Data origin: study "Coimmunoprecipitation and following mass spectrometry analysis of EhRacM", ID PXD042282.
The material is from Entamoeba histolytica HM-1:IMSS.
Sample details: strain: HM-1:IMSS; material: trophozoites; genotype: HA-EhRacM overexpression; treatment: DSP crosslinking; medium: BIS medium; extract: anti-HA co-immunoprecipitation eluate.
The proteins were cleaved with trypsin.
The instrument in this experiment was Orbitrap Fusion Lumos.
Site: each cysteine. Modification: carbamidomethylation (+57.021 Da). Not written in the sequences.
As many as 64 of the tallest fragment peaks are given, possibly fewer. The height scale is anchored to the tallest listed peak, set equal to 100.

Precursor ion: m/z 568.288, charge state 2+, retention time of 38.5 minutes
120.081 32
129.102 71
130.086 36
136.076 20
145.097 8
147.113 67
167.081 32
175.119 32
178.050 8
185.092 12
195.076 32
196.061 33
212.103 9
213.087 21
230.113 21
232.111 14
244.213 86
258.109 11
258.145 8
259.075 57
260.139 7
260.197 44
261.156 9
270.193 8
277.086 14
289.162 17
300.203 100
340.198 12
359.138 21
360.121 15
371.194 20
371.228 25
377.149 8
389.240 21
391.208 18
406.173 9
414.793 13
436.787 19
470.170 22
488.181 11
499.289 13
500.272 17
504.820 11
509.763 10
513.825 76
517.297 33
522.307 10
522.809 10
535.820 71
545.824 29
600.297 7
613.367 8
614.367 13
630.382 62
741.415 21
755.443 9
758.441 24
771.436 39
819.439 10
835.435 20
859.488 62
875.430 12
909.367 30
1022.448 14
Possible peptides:
1. EM(+15.99)TQLQELK	almost certain, 99%
Modified residues: oxidation on M2; Bonds covered: 7 of 8; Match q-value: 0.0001; Residues the ladder does not order: E1-M2
Peak annotations: 129.102 (y1-H2O), 147.113 (y1), 630.382 (y5), 859.488 (y7), 259.075 (b2-H2O), 260.197 (y2), 130.086 (y1-NH3), 517.297 (y4), 371.228 (y3-H2O), 758.441 (y6), 213.087 (b2-CH4SO), 359.138 (int(M(+15.99)TQ-H2O)), 741.415 (y6-NH3), 389.240 (y3), 371.194 (int(LQE)), 500.272 (y4-NH3), 360.121 (b3-H2O), 277.086 (b2), 499.289 (y4-H2O), 488.181 (b4-H2O), 377.149 (int(M(+15.99)TQ))